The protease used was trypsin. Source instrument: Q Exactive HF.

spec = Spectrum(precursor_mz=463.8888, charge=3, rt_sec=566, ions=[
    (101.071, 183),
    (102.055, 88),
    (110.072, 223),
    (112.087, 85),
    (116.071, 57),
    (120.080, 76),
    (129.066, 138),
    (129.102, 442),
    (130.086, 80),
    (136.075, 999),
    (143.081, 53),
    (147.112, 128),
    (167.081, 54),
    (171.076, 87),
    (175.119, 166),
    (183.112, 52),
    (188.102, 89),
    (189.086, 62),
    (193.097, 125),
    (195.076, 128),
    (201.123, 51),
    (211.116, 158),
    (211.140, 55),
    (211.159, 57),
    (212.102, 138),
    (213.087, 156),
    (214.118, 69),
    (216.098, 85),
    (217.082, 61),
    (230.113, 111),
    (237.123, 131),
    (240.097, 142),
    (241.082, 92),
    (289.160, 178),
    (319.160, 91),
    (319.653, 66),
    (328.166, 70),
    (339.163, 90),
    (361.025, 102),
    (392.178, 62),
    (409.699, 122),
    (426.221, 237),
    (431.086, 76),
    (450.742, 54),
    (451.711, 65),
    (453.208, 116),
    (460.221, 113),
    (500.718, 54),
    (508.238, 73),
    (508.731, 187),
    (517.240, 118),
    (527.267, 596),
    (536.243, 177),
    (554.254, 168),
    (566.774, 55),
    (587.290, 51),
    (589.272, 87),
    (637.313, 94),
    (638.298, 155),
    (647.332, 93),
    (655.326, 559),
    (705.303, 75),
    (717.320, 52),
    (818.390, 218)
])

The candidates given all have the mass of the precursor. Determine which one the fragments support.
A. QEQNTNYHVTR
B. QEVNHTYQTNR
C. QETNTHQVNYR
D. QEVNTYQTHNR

It's D: QEVNTYQTHNR. Matched b and y ions stand at 2 for A, 6 for B, 2 for C and 11 for D.

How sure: 99%
Fragment ions:
y1: 175.119
y2: 289.160
y3: 426.221
y4: 527.267
y5: 655.326
y5++: 328.166
y6: 818.390
y6++: 409.699
y7++: 460.221
y8++: 517.240
y9++: 566.774
y5-H2O: 637.313
y5-NH3: 638.298
y5-H2O++: 319.160
y5-NH3++: 319.653
y7-NH3++: 451.711
y8-H2O++: 508.238
y8-NH3++: 508.731
b2-H2O: 240.097
b2-NH3: 241.082
b3-H2O: 339.163
b4-H2O: 453.208
b5-H2O: 554.254
b6-H2O: 717.320
a1: 101.071
a2: 230.113
NT-CO internal: 188.102
VN internal: 214.118
NT internal: 216.098
E immonium: 102.055
H immonium: 110.072
R-NH3 immonium: 112.087
Y immonium: 136.075